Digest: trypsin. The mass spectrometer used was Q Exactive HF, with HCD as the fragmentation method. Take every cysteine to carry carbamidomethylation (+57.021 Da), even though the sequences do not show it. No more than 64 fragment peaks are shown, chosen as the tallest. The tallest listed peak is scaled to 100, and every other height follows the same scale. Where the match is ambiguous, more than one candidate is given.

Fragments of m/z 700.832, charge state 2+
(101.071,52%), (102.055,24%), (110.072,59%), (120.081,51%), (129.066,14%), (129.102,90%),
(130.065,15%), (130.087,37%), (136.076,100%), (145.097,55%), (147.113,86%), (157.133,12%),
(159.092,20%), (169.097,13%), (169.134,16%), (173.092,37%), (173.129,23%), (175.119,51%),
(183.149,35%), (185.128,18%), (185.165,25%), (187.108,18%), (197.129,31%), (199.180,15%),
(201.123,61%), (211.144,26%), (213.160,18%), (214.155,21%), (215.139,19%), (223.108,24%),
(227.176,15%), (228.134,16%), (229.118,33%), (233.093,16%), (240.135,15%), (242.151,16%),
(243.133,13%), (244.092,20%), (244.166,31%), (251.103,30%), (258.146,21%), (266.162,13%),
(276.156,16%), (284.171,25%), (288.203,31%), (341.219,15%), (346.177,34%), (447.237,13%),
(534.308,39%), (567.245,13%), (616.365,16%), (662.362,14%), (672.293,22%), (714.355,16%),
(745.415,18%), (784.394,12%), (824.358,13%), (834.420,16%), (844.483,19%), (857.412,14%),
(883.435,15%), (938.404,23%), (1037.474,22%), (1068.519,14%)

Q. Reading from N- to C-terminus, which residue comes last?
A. The residue is lysine (K).

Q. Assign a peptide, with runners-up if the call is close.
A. YSIVNFDDYHK
Confidence in the match: 99%
Also possible: none found

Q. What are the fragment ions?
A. y1 = 147.113 | y2 = 284.171 | y3 = 447.237 | y6 = 824.358 | y7 = 938.404 | y8 = 1037.474 | b2 = 251.103 | y1-H2O = 129.102 | y1-NH3 = 130.087 | y2-H2O = 266.162 | b2-H2O = 233.093 | b3-H2O = 346.177 | a2 = 223.108 | imm. H = 110.072 | imm. F = 120.081 | imm. Y = 136.076

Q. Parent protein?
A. EF-hand domain-containing protein (micu-3, Q18874, Caenorhabditis elegans), residues 341 to 351.

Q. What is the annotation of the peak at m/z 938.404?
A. That peak, m/z 938.404, is y7: the last 7 residues (NFDDYHK), charge 1+.